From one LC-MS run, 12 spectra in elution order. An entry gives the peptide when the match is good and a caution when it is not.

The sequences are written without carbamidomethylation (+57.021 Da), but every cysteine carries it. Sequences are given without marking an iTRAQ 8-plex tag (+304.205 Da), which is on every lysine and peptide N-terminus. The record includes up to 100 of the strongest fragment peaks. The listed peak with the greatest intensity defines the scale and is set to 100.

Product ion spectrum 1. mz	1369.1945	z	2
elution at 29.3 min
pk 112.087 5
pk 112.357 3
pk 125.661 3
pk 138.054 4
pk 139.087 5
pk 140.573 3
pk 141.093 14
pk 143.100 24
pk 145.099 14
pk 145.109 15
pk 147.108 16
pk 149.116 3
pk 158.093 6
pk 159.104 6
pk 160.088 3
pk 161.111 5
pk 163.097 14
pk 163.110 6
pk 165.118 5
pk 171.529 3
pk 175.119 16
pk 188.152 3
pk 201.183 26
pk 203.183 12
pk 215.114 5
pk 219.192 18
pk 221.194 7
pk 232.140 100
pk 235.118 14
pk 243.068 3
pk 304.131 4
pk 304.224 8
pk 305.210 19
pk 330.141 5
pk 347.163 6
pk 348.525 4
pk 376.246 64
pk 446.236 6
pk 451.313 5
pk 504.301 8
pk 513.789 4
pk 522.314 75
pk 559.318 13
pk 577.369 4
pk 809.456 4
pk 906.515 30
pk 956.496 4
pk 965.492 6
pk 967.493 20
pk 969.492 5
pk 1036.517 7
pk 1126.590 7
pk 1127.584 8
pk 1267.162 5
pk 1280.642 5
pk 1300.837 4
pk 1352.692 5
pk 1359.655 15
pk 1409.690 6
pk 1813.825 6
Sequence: AQTYSQALCGPEGYPHLIVDGR isolated at M+1 (99%)
Fragment ions: 175.119 y1, 232.140 y2, 347.163 y3, 446.236 y4, 559.318 y5, 809.456 y7, 906.515 y8, 1126.590 y10, 1352.692 y12, 1409.690 y13, 376.246 b1, 504.301 b2, 158.093 y1-NH3, 215.114 y2-NH3, 330.141 y3-NH3, 965.492 b6-H2O, 1036.517 b7-H2O, 1813.825 b14-NH3, 577.369 a3, 1359.655 p-H2O++, 235.118 int PH, 112.087 R-NH3 immonium, 305.210 intact tag, 1127.584 y10 iso1

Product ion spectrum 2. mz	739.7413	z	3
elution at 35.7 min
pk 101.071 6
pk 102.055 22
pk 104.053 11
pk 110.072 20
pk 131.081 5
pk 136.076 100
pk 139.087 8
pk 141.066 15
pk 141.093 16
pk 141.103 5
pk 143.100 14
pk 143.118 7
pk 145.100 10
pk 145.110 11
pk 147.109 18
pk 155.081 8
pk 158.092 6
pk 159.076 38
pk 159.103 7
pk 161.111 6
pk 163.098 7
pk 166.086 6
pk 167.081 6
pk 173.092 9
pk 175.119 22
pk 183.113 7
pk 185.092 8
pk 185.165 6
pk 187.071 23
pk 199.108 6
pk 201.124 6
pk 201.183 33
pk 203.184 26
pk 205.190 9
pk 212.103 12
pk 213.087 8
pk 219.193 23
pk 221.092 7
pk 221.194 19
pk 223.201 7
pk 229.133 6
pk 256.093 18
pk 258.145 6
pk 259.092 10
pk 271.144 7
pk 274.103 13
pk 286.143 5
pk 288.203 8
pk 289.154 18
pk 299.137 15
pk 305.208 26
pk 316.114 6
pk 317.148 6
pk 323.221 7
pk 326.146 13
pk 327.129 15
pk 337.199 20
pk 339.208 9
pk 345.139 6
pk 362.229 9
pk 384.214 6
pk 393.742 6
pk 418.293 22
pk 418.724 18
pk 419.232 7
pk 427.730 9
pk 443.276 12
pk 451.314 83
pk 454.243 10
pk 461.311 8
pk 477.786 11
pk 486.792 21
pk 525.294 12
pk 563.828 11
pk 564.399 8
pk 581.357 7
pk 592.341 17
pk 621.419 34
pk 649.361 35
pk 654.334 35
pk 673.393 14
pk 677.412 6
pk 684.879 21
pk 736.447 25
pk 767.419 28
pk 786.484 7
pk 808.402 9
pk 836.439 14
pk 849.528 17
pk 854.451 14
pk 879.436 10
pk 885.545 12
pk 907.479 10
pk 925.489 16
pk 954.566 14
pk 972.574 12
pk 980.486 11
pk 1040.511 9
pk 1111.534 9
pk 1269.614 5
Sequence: GYQ[+0.9840]LSAN[+0.9840]ASAVLDGIK (99%)
Fragment ions: 451.314 y1, 564.399 y2, 621.419 y3, 736.447 y4, 849.528 y5, 362.229 b1, 525.294 b2, 654.334 b3, 767.419 b4, 854.451 b5, 925.489 b6, 1040.511 b7, 1269.614 b10, 836.439 b5-H2O, 907.479 b6-H2O, 256.093 int SAN[+0.9840]-H2O, 258.145 int SAV, 274.103 int SAN[+0.9840], 345.139 int SAN[+0.9840]A, 136.076 Y immonium, 305.208 intact tag

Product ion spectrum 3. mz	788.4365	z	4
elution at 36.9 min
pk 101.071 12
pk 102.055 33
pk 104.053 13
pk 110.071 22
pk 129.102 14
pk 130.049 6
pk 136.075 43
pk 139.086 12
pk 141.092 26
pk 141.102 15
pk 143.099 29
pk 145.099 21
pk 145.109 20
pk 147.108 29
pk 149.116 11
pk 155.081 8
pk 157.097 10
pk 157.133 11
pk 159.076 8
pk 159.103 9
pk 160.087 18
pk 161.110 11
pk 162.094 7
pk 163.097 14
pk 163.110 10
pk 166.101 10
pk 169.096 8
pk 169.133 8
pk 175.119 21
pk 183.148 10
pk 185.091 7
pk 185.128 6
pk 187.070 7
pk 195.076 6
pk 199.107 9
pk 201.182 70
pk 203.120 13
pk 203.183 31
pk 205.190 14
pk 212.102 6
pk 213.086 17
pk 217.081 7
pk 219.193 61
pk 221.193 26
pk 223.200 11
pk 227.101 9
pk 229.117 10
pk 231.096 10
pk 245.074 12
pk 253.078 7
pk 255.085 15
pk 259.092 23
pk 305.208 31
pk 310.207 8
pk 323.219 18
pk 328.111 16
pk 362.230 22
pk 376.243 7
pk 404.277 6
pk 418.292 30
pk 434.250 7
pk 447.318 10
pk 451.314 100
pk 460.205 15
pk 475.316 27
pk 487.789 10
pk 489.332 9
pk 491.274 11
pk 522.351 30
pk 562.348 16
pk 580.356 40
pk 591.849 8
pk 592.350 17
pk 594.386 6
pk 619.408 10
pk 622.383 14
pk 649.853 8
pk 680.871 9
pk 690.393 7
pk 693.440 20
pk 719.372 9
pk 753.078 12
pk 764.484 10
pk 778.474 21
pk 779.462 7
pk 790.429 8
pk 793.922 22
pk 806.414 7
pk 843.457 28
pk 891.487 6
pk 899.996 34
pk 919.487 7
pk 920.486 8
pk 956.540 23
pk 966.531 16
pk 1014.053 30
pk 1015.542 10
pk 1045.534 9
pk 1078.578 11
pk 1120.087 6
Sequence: GISQENASLRPEVILDETEALEK isolated at M+1 (99%)
Fragment ions: 451.314 y1, 580.356 y2, 693.440 y3, 764.484 y4, 362.230 b1, 475.316 b2, 562.348 b3, 680.871 b10++, 793.922 b12++, 843.457 b13++, 899.996 b14++, 956.540 b15++, 1014.053 b16++, 1078.578 b17++, 891.487 b14-NH3++, 1120.087 b18-H2O++, 447.318 a2, 101.071 Q immonium, 102.055 E immonium

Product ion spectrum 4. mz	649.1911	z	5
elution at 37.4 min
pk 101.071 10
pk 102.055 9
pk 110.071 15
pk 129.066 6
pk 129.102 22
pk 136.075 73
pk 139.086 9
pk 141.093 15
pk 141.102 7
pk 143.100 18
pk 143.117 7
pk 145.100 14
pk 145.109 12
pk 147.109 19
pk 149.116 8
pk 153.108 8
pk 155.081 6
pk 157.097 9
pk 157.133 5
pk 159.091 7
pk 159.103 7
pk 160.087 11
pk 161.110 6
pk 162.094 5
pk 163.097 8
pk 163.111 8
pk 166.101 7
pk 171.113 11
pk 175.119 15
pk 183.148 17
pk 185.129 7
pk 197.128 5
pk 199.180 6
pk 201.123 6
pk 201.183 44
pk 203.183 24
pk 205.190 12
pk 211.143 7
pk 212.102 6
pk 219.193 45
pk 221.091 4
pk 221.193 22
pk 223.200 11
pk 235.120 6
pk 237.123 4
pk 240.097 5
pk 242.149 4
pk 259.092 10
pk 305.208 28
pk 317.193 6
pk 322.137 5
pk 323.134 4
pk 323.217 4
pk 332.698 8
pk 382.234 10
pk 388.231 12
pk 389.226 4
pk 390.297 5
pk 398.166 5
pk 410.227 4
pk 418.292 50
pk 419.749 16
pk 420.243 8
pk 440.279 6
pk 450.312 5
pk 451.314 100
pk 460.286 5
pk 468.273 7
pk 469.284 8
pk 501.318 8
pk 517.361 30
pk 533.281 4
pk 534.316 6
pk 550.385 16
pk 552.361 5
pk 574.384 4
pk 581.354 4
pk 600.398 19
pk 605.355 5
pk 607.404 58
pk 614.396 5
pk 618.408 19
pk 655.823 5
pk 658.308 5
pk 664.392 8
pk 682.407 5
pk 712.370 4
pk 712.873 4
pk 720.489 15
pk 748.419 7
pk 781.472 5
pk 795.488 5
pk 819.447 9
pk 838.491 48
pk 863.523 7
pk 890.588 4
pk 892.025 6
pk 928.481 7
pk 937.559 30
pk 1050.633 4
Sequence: LVTYGVLAGDKGPIEQTGLIGVK isolated at M+1 (95%)
Fragment ions: 451.314 y1, 550.385 y2, 607.404 y3, 720.489 y4, 890.588 y6, 418.292 b1, 517.361 b2, 618.408 b3, 781.472 b4, 838.491 b5, 937.559 b6, 1050.633 b7, 863.523 b11++, 892.025 b12++, 600.398 b3-H2O, 390.297 a1, 242.149 int LAG, 322.137 int TYG, 605.355 int GDK, 101.071 Q immonium, 102.055 E immonium, 136.075 Y immonium, 305.208 intact tag

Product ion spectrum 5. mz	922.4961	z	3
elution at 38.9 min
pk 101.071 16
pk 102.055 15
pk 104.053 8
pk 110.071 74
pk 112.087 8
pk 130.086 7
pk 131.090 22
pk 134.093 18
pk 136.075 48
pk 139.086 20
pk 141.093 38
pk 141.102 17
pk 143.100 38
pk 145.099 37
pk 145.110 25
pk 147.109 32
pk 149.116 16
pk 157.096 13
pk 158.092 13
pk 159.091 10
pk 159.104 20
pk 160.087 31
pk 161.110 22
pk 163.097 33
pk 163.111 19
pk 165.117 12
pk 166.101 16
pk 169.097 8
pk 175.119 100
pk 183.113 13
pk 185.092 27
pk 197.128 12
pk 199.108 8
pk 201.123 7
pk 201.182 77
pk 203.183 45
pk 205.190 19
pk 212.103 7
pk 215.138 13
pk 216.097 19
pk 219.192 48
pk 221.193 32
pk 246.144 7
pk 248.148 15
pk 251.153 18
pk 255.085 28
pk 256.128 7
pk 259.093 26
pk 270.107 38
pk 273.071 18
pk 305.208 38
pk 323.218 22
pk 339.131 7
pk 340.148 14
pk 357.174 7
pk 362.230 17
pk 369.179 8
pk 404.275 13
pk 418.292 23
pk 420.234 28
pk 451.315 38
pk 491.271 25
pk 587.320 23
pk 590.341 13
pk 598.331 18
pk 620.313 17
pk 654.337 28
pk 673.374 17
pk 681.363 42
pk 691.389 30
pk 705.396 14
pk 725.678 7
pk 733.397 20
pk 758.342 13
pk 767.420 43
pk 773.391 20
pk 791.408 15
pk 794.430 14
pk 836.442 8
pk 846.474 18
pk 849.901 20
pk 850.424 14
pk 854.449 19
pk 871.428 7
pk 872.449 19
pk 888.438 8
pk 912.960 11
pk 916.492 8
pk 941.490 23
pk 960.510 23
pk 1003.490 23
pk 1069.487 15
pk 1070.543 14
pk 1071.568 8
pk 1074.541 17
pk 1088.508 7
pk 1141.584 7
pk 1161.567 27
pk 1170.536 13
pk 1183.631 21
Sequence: GEEILNLGAN[+0.9840]HQLEFIPTPNPR isolated at M+1 (35%); else GEEILNLGANHQLEFIPTPNPR isolated at M+2 (30%); else GEEILNLGANHQ[+0.9840]LEFIPTPNPR isolated at M+1 (10%); else another sequence or form (25%)
A deamidated peptide is hard to tell from a heavier isotope of the unmodified one.
Fragment ions, assuming the first: 175.119 y1, 681.363 y6, 794.430 y7, 1070.543 y9, 1183.631 y10, 362.230 b1, 491.271 b2, 620.313 b3, 733.397 b4, 846.474 b5, 960.510 b6, 791.408 b12++, 1141.584 b18++, 158.092 y1-NH3, 369.179 y3-NH3, 773.391 y13-H2O++, 705.396 a4, 916.492 p-NH3+++, 101.071 Q immonium, 102.055 E immonium, 110.071 H immonium, 112.087 R-NH3 immonium, 305.208 intact tag

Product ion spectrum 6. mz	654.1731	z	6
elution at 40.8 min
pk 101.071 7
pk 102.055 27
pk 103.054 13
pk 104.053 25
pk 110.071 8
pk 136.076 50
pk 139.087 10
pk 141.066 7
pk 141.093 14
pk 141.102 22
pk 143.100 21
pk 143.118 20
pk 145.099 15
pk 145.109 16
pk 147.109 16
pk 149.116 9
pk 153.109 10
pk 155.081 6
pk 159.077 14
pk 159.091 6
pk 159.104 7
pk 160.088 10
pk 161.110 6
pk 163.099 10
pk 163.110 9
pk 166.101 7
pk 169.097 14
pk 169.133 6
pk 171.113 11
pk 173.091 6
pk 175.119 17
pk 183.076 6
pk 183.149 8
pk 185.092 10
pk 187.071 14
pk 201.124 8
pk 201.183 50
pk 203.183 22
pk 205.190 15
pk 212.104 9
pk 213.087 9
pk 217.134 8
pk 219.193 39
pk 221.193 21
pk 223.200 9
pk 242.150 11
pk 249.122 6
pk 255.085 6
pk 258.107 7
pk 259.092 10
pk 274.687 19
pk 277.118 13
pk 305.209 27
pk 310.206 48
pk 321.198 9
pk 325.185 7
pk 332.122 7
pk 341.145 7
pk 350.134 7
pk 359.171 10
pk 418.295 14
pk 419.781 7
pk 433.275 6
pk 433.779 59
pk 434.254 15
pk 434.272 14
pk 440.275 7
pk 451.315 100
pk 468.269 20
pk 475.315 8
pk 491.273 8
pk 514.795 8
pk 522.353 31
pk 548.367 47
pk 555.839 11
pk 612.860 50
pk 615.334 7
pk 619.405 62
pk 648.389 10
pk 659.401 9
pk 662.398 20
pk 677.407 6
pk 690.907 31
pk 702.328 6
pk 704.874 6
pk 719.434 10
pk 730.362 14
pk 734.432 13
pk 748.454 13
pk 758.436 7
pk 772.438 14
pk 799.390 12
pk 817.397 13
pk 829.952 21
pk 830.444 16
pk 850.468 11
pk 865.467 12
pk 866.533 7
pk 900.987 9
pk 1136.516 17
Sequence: EKPFNVGYN[+0.9840]AATGEFSDMFEAGIVDPAK isolated at M+2 (90%)
Fragment ions: 451.315 y1, 522.353 y2, 619.405 y3, 310.206 y3++, 734.432 y4, 434.254 b1, 433.779 b2++, 555.839 b4++, 612.860 b5++, 662.398 b6++, 690.907 b7++, 772.438 b8++, 829.952 b9++, 865.467 b10++, 900.987 b11++, 242.150 int AGI, 258.107 int N[+0.9840]AA, 350.134 int YN[+0.9840]A, 359.171 int PFN, 102.055 E immonium, 104.053 M immonium, 136.076 Y immonium, 305.209 intact tag

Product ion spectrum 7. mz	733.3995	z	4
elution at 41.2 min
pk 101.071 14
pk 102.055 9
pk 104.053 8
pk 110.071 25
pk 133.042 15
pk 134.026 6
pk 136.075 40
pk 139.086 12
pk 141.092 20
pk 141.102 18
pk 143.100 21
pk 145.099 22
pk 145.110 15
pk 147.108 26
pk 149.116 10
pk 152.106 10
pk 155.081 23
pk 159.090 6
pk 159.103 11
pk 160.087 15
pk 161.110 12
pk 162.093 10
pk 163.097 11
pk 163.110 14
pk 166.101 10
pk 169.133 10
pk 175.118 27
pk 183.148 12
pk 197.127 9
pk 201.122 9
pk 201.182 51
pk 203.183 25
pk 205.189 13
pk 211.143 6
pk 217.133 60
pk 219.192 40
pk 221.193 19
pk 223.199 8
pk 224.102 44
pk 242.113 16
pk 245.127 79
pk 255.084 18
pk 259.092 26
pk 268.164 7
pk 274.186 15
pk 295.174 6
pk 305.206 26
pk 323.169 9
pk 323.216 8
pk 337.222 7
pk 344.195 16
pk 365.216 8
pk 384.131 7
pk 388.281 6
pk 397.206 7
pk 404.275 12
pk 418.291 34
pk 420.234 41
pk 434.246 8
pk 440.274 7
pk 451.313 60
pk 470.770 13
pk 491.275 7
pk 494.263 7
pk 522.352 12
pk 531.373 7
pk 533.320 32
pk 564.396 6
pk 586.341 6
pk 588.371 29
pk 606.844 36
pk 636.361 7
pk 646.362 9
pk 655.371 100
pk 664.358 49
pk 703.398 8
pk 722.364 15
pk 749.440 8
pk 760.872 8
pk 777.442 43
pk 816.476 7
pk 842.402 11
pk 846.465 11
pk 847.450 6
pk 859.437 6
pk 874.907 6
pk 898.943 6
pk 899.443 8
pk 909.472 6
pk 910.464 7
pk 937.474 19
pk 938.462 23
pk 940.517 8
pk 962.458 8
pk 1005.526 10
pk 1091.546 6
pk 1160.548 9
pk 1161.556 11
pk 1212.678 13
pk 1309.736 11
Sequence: DIMLCPGSVPFVPPGIEIDHK isolated at M+1 (99%)
Fragment ions: 451.313 y1, 588.371 y2, 703.398 y3, 816.476 y4, 1212.678 y8, 606.844 y8++, 1309.736 y9, 655.371 y9++, 420.234 b1, 533.320 b2, 664.358 b3, 777.442 b4, 937.474 b5, 1091.546 b7, 646.362 y9-H2O++, 636.361 a3, 909.472 a5, 224.102 int PGS-H2O, 242.113 int PGS, 268.164 int PGI, 344.195 int VPF, 365.216 int PPGI, 397.206 int PGIE, 102.055 E immonium, 104.053 M immonium, 110.071 H immonium, 133.042 C(cam) immonium

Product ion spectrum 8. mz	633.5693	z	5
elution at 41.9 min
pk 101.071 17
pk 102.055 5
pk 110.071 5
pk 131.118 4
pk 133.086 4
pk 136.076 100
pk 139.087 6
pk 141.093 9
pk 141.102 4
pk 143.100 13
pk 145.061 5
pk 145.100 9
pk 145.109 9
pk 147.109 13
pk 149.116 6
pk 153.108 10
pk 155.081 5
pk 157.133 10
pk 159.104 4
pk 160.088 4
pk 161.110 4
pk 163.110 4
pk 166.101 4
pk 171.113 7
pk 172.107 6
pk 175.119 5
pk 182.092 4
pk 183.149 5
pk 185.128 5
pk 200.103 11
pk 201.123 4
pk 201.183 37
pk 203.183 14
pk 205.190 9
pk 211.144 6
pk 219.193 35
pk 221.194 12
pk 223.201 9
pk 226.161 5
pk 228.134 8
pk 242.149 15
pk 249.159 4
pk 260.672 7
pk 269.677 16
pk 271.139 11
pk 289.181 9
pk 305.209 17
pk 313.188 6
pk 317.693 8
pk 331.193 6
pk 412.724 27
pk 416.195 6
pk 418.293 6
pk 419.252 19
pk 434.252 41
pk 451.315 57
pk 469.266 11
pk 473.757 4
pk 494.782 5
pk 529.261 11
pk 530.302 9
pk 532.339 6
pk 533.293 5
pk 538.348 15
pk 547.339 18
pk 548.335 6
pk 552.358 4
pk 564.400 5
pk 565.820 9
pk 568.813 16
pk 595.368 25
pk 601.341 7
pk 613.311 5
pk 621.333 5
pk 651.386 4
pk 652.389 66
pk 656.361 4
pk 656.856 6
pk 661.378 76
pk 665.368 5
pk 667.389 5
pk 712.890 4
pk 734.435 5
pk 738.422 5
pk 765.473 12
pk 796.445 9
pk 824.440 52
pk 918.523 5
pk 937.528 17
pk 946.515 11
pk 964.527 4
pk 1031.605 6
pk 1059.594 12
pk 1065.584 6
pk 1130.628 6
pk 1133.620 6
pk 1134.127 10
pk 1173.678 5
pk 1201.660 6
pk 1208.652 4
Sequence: ELNYLQAAIETPQRPLAAIIGGSK isolated at M+2 (90%)
Fragment ions: 451.315 y1, 226.161 y1++, 538.348 y2, 269.677 y2++, 595.368 y3, 652.389 y4, 765.473 y5, 434.252 b1, 547.339 b2, 661.378 b3, 824.440 b4, 937.528 b5, 1065.584 b6, 260.672 y2-H2O++, 289.181 y3-H2O++, 317.693 y4-H2O++, 1133.620 b18-H2O++, 796.445 a4, 145.061 int GS, 157.133 int AI-CO, 171.113 int IG, 172.107 int QA-CO, 183.149 int PL-CO, 185.128 int AI, 200.103 int QA, 211.144 int PL, 228.134 int LN, 242.149 int LQ, 271.139 int QAA, 313.188 int LQA, 101.071 Q immonium, 102.055 E immonium, 136.076 Y immonium, 305.209 intact tag, 1134.127 b18-H2O++ iso1

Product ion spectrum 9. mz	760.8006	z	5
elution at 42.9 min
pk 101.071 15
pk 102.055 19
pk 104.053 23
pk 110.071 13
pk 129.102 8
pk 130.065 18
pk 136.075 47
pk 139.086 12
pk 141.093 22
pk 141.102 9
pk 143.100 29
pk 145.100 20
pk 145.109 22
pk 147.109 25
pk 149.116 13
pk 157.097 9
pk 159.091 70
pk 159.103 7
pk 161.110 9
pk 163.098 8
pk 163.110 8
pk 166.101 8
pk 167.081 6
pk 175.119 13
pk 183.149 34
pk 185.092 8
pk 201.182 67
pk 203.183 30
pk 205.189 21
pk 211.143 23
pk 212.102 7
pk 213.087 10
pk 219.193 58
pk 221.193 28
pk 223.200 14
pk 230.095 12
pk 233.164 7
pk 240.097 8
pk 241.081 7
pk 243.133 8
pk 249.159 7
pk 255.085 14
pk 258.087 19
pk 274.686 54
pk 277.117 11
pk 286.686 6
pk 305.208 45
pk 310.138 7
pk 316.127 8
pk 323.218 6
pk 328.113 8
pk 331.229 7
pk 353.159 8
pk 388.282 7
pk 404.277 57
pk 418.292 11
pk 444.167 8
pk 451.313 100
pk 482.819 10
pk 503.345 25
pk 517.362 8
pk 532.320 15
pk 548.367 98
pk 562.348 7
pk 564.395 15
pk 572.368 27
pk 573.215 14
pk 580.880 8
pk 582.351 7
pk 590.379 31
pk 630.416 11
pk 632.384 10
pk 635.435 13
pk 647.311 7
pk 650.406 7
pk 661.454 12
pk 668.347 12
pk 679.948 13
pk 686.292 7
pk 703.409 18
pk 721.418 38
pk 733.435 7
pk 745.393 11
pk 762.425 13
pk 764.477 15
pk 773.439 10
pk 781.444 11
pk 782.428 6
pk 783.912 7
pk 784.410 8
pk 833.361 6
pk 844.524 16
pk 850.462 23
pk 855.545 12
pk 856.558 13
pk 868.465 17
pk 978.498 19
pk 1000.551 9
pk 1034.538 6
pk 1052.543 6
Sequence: VVSMPCWELFEEQSAEYKESVLPK isolated at M+2 (75%); else VVSMPCWELFEEQ[+0.9840]SAEYKESVLPK isolated at M+1 (15%)
A deamidated peptide is hard to tell from a heavier isotope of the unmodified one.
Fragment ions, assuming the first: 451.313 y1, 548.367 y2, 274.686 y2++, 661.454 y3, 331.229 y3++, 404.277 b1, 503.345 b2, 590.379 b3, 721.418 b4, 978.498 b6, 572.368 b3-H2O, 703.409 b4-H2O, 316.127 int SMP, 444.167 int PCW, 686.292 int PCWEL, 833.361 int PCWELF, 101.071 Q immonium, 102.055 E immonium, 104.053 M immonium, 136.075 Y immonium, 159.091 W immonium, 305.208 intact tag

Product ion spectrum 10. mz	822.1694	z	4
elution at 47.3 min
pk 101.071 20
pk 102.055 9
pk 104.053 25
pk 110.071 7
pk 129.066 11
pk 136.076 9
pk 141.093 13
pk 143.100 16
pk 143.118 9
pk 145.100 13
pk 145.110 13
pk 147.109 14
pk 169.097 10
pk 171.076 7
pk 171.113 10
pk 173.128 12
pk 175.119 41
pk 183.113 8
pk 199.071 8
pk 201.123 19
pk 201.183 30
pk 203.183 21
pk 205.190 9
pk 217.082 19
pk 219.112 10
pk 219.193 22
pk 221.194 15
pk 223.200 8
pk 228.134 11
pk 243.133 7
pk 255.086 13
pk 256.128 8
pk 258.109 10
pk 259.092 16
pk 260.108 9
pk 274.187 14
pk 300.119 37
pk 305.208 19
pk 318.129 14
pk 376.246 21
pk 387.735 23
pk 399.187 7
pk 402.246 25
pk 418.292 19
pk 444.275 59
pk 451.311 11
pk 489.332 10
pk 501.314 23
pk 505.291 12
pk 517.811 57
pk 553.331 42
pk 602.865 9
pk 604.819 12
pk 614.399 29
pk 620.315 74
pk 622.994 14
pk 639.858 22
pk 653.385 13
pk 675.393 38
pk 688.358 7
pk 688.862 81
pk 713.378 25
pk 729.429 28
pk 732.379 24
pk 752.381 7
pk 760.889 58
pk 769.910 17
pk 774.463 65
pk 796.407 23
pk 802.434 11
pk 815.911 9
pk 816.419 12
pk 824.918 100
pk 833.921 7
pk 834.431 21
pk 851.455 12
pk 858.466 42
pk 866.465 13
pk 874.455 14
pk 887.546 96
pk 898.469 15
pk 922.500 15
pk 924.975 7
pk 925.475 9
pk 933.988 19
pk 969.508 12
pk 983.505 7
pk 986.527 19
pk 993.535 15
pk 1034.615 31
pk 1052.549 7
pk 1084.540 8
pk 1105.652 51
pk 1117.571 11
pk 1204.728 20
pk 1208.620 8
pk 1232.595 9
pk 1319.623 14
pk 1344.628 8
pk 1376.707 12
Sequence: AEDPEKM[+15.9949]LEQAVSDMQEDLVQVR isolated at M+1 (99%)
Fragment ions: 175.119 y1, 274.187 y2, 402.246 y3, 501.314 y4, 614.399 y5, 729.429 y6, 858.466 y7, 986.527 y8, 1117.571 y9, 1232.595 y10, 1319.623 y11, 376.246 b1, 505.291 b2, 620.315 b3, 639.858 b6++, 713.378 b7++, 769.910 b8++, 834.431 b9++, 898.469 b10++, 933.988 b11++, 1084.540 b14++, 969.508 y8-NH3, 924.975 b11-H2O++, 925.475 b11-NH3++, 101.071 Q immonium, 102.055 E immonium, 104.053 M immonium

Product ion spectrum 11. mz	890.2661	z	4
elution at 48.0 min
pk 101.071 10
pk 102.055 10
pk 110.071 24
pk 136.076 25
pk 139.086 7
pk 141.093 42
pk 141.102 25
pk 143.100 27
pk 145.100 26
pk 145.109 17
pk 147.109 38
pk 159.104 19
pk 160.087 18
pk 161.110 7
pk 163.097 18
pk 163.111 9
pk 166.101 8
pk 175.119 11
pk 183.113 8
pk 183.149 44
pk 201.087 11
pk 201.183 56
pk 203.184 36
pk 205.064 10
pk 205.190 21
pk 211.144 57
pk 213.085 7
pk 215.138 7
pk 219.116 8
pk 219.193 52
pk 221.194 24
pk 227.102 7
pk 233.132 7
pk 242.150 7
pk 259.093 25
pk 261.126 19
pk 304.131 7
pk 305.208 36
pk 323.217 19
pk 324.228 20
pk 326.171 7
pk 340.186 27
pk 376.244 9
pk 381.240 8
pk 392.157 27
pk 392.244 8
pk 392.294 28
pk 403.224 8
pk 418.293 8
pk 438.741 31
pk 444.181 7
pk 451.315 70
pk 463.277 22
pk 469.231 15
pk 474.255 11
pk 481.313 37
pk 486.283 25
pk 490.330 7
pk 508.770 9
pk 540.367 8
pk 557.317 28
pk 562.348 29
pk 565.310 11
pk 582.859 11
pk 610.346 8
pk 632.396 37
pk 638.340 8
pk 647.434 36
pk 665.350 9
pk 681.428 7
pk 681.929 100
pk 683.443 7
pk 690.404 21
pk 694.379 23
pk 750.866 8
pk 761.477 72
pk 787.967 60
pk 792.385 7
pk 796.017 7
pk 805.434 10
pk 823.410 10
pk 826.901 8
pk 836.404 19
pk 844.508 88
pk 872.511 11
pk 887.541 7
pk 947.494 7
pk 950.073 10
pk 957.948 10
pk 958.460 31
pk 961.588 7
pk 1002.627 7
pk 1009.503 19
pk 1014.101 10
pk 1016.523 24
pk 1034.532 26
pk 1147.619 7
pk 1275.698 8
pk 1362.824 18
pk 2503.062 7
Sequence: SAVQN[+0.9840]AASIAGM[+15.9949]VLTTEALVVEKPVK isolated at M+2 (90%)
Fragment ions: 451.315 y1, 647.434 y3, 324.228 y3++, 540.367 y4++, 796.017 y9++, 961.588 y12++, 392.244 b1, 463.277 b2, 562.348 b3, 690.404 b4, 805.434 b5, 947.494 b7, 1034.532 b8, 1147.619 b9, 1275.698 b11, 1016.523 b8-H2O, 101.071 Q immonium, 102.055 E immonium, 305.208 intact tag

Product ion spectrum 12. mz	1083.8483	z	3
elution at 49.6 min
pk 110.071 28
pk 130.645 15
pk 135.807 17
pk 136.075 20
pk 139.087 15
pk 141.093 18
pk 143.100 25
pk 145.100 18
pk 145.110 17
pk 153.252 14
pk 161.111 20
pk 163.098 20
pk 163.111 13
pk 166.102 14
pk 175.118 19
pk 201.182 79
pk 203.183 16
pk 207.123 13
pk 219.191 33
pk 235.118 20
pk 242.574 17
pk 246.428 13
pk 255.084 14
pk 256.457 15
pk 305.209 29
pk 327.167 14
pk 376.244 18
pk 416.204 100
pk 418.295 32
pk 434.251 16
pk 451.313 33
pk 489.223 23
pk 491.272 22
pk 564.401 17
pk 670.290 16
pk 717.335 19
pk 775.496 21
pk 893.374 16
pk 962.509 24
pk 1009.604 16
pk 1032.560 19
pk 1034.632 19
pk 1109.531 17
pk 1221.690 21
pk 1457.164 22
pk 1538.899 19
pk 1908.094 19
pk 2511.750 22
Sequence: EGVENFEPAYLFDEGSTIDWRPCGR isolated at M+1 (90%)
Fragment ions: 175.118 y1, 489.223 y4, 416.204 y6++, 717.335 y12++, 434.251 b1, 491.272 b2, 1109.531 b7, 136.075 Y immonium, 305.209 intact tag

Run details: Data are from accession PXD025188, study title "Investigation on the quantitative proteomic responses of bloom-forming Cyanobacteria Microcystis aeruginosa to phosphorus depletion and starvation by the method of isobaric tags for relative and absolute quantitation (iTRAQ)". The sample material stems from Microcystis aeruginosa. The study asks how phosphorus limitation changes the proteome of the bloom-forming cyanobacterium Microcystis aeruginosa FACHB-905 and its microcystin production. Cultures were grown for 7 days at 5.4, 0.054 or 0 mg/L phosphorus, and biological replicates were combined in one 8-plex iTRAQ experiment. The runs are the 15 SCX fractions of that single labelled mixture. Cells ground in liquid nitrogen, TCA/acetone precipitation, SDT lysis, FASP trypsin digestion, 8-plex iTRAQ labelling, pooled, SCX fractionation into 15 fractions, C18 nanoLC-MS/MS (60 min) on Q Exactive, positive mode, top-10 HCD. Experimental condition: strain: FACHB-905; material: cells; medium: BG-11 with varied phosphorus; time: 7 days; mixed conditions: phosphorus 5.4 mg/L (2 replicates), 0.054 mg/L (3 replicates), 0 mg/L (3 replicates); fraction: SCX fraction 9. Peptides were generated by digestion with trypsin. Spectra from Q Exactive HF, fragmentation method HCD.